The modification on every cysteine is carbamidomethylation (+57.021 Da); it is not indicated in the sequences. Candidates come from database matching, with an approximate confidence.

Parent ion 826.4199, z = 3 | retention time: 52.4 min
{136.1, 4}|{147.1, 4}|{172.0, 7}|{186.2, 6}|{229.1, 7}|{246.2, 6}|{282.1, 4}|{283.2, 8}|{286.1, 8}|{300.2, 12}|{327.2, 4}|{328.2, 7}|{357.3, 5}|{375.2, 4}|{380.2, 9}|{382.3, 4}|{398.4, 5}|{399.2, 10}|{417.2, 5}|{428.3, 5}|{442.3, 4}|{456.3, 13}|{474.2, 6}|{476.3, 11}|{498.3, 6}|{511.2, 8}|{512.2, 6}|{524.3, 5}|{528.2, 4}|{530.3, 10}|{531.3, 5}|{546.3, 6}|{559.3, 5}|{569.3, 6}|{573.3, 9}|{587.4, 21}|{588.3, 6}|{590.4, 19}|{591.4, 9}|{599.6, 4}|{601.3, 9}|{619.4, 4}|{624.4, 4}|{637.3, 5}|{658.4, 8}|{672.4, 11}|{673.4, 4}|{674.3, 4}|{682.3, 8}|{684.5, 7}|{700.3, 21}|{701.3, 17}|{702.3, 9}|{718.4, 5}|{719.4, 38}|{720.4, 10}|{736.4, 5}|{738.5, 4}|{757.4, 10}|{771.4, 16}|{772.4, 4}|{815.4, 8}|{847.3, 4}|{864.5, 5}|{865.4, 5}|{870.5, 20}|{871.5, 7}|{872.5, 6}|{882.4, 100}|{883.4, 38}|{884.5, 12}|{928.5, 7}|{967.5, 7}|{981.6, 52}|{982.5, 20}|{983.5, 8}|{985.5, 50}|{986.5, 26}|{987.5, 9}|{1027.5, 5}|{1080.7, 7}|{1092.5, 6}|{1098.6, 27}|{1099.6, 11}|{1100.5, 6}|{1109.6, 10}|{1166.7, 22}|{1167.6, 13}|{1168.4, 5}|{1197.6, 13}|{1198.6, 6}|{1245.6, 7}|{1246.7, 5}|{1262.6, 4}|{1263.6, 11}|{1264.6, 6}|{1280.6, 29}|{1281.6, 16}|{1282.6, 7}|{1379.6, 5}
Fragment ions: y1 (147.1) | y2 (246.2) | y3 (375.2) | y4 (476.3) | y5 (590.4) | y6 (719.4) | y7 (882.4) | y8 (981.6) | y9 (1109.6) | y10 (1166.7) | y11 (1280.6) | y12 (1379.6) | b5 (456.3) | b6 (587.4) | b7 (700.3) | b8 (771.4) | b9 (870.5) | b10 (985.5) | b11 (1098.6) | b12 (1197.6) | y3-H2O (357.3) | y5-NH3 (573.3) | y7-H2O (864.5) | y7-NH3 (865.4) | y9-NH3 (1092.5) | y11-H2O (1262.6) | b6-H2O (569.3) | b7-H2O (682.3) | b10-H2O (967.5) | a5 (428.3) | a7 (672.4) | immonium Y (136.1) | b6 M+1 (588.3) | y5 M+1 (591.4) | y6 M+1 (720.4) | b8 M+1 (772.4) | b9 M+1 (871.5) | y7 M+1 (883.4) | y8 M+1 (982.5) | b10 M+1 (986.5) | b11 M+1 (1099.6) | y10 M+1 (1167.6) | b12 M+1 (1198.6) | y11 M+1 (1281.6)
Match: LGPGMMIAVDLVNGQVYENTEVK
Posterior probability: 99%
Competing matches: none close
Calculated mass: 2476.2342 Da
Mass error: +1.5 ppm
Matched intensity: 66%
Backbone bonds with an ion: 18 of 22
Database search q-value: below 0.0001

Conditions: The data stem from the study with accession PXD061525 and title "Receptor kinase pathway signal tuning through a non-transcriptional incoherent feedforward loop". This sample is of Arabidopsis thaliana origin. Experimental condition: treatment: CLE45 peptide; material: roots; dose: 20 nM; time: 3 h treatment; extract: anti-GFP immunoprecipitate, gel lane 15-250 kDa. The sample was digested using trypsin. Note that the instrument was Orbitrap Fusion. The fragment scans are low resolution (about ±0.5 m/z).